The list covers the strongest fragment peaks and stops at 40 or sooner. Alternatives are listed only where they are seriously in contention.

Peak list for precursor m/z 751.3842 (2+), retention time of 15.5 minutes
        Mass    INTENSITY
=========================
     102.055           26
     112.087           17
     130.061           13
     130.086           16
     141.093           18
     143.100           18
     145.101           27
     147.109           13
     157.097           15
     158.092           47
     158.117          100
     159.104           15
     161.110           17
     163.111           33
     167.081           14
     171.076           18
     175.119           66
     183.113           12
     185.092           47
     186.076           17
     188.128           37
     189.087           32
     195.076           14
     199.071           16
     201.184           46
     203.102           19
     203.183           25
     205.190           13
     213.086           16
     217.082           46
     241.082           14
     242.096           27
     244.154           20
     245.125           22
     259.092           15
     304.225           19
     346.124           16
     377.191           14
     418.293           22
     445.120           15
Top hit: [iTRAQ8plex]-LSEETTTSSSR
Match confidence: possible, 60%
Competing matches: -
Fragment ions:
102.055  Imm-E
112.087  Imm-R-NH3
158.092  y1-NH3
175.119  y1
245.125  y2-NH3
418.293  b1

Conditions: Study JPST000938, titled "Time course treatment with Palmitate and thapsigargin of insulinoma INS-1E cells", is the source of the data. Sample from Rattus rattus. Rat INS-1E insulinoma cells were treated with palmitate or thapsigargin over a time course (0, 4, 16, 24 h) in biological duplicate, each set labelled with iTRAQ 8-plex. The study maps the beta-cell proteome response to lipotoxicity and ER stress. The sample: material: INS-1E insulinoma cells; strain: INS-1E. Proteins were cut into peptides with trypsin. Acquisition details: instrument LTQ Orbitrap Velos, fragmentation HCD.